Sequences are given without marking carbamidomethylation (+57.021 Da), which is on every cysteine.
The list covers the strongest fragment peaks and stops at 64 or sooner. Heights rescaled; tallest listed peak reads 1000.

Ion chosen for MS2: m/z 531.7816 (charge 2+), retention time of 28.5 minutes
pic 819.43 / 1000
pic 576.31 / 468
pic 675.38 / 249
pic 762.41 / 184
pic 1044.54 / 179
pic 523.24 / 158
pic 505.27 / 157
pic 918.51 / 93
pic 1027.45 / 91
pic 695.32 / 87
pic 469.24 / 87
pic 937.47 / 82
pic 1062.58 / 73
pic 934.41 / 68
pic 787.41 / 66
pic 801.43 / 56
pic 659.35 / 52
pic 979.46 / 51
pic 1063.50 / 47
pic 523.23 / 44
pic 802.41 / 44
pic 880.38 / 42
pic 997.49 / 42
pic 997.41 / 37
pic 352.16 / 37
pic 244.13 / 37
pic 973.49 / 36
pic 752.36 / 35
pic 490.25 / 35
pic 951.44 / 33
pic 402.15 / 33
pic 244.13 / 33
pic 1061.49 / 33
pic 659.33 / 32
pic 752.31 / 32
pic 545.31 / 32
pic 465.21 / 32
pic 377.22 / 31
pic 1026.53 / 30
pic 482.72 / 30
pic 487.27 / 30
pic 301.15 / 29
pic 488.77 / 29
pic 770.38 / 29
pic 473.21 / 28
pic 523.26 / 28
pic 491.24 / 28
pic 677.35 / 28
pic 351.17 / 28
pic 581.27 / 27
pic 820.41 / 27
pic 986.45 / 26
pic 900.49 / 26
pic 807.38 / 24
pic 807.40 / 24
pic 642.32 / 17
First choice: SGVGSVAQTTR
Certainty: confident
Also possible: none in contention
Cleavages seen: 8 of 10
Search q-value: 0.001
Precursor neutral mass: 1061.549 Da
Fragment annotation:
y8	819.43
y5	576.31
y6	675.38
y7	762.41
y4	505.27
y9	918.51
b6-18	469.24
b9	787.41
y8-18	801.43
y8-17	802.41
b3	244.13
y3	377.22
y4-18	487.27
b4	301.15
b9-17	770.38
precursor-17^2+	523.26
y9-18	900.49

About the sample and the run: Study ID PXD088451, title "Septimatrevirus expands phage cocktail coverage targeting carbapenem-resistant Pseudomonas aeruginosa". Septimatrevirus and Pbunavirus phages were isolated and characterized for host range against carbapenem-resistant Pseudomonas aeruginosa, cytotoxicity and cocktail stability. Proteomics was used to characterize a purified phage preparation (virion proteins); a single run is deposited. Digestion enzyme: trypsin. Spectra were acquired on timsTOF HT.